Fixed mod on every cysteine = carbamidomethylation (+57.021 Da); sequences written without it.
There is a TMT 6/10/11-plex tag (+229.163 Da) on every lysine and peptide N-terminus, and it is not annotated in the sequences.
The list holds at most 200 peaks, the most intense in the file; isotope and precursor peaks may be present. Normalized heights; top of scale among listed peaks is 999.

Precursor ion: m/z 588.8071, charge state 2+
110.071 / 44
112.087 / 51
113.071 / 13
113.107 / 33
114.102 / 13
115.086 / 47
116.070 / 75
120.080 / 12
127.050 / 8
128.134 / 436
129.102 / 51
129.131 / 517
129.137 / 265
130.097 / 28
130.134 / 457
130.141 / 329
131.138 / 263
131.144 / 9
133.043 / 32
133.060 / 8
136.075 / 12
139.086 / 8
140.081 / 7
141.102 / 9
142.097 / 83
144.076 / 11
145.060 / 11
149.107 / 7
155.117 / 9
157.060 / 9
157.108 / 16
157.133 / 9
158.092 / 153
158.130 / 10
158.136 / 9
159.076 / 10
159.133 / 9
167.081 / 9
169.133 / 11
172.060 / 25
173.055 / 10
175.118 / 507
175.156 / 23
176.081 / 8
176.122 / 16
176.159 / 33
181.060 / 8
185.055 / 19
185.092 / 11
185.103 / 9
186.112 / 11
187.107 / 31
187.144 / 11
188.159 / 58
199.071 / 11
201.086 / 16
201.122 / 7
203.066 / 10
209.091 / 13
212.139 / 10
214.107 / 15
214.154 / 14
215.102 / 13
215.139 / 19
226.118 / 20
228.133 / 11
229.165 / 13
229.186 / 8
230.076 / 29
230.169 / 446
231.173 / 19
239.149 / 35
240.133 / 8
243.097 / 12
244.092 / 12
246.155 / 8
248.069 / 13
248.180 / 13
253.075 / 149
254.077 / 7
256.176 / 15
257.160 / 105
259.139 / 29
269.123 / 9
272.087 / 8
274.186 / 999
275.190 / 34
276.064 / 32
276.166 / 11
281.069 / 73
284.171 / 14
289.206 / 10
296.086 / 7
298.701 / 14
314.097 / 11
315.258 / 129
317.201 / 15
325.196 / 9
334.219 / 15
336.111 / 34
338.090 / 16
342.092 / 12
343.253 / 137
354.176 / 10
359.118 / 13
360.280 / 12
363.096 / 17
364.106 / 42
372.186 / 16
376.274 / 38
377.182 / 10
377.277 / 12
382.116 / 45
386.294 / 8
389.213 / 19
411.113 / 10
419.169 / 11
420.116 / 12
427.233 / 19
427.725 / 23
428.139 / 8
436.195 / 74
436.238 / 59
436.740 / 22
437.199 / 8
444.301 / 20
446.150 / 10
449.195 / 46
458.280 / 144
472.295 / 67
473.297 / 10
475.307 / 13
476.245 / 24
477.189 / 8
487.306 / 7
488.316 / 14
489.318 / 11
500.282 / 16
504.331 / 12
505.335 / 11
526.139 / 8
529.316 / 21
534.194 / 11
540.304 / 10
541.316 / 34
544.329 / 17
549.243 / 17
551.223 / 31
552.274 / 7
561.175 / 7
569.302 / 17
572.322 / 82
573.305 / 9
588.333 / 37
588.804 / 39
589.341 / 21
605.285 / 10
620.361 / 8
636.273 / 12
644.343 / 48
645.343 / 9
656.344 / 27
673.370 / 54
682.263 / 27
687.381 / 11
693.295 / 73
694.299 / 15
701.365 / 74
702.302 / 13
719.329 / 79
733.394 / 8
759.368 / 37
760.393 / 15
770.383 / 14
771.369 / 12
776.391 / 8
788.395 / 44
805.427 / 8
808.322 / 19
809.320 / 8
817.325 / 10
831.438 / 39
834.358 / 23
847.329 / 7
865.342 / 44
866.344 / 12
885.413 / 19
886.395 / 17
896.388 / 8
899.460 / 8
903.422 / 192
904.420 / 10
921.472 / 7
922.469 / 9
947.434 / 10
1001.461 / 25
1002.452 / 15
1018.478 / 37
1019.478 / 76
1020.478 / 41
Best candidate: IDNESDVR
Est. probability: 0.99
Next best: none in contention
Molecular formula: C45[13C]4H82N13[15N]O19
Calculated monoisotopic mass: 1175.5985 Da
Mass error: +1.0 ppm
Share of listed intensity explained: 66%
Bonds covered: 7 of 7
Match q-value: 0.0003
Fragment ions:
* 175.118 = y1
* 274.186 = y2
* 389.213 = y3
* 476.245 = y4
* 605.285 = y5
* 719.329 = y6
* 834.358 = y7
* 343.253 = b1
* 458.280 = b2
* 572.322 = b3
* 701.365 = b4
* 788.395 = b5
* 903.422 = b6
* 157.108 = y1-H2O
* 158.092 = y1-NH3
* 256.176 = y2-H2O
* 257.160 = y2-NH3
* 372.186 = y3-NH3
* 702.302 = y6-NH3
* 817.325 = y7-NH3
* 770.383 = b5-H2O
* 771.369 = b5-NH3
* 885.413 = b6-H2O
* 886.395 = b6-NH3
* 315.258 = a1
* 544.329 = a3
* 673.370 = a4
* 588.804 = prec(2+)
* 185.055 = int SD-H2O
* 187.107 = int DV-CO
* 203.066 = int SD
* 215.102 = int DV
* 230.076 = int DN
* 244.092 = int NE
* 359.118 = int DNE
* 446.150 = int DNES
* 112.087 = imm R-NH3
* 230.169 = intact tag
* 128.134 = reporter
* 129.131 = reporter
* 129.137 = reporter
* 130.134 = reporter
* 130.141 = reporter
* 131.138 = reporter
* 131.144 = reporter
* 176.122 = y1 M+1
* 231.173 = intact tag M+1
* 275.190 = y2 M+1
* 904.420 = b6 M+1

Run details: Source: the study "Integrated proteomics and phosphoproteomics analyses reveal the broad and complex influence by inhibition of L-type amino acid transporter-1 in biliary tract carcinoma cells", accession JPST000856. Sample species: Homo sapiens. Sample details: strain: KKU-213; material: biliary tract cancer cells; extract: whole proteome. Protein digestion was performed with trypsin. Instrument | Q Exactive.